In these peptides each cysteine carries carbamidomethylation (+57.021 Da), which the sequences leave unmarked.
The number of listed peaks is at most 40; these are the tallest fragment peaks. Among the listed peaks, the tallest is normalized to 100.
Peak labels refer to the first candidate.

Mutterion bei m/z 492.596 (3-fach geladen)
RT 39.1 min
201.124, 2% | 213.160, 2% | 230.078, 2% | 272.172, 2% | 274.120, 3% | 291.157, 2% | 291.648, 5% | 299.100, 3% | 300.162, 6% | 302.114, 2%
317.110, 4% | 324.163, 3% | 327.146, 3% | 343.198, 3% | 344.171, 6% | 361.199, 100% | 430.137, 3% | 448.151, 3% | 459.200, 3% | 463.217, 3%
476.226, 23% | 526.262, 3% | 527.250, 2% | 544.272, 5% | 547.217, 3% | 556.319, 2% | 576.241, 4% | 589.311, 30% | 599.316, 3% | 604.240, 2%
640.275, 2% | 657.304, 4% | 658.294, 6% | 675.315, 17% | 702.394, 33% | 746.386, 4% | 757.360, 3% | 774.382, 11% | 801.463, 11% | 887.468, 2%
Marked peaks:
y2 +WR 361.199
y3 +D 476.226
y4 +I 589.311
y5 +I 702.394
y6 +V 801.463
b3 +VKD 343.198
b5 +NS 544.272
b6 +M 675.315
b7 +V 774.382
b8 +I 887.468
y2-NH3 344.171
y3-NH3 459.200
b5-H2O 526.262
b5-NH3 527.250
b6-H2O 657.304
b6-NH3 658.294
b7-NH3 757.360
a7 746.386
internal VI 213.160
internal DN 230.078
internal DW-CO 274.120
internal DNS-H2O 299.100
internal DW 302.114
internal DNS 317.110
internal DNSM 448.151
Candidate peptides:
- VKDNSMVIIDWR	99%
Modifications: none
Molecular formula: C65H106N18O19S
Matched intensity: 87%
Species: Galleria mellonella
Residues whose order the peaks leave open: V1-D3, N4-S5, W11-R12

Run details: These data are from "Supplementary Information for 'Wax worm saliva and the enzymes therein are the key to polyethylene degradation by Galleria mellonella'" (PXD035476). Taxonomy: Galleria mellonella. Recorded for this sample: material: saliva; time: larva; medium: beeswax. Proteolysis: trypsin. Recorded on Q Exactive HF.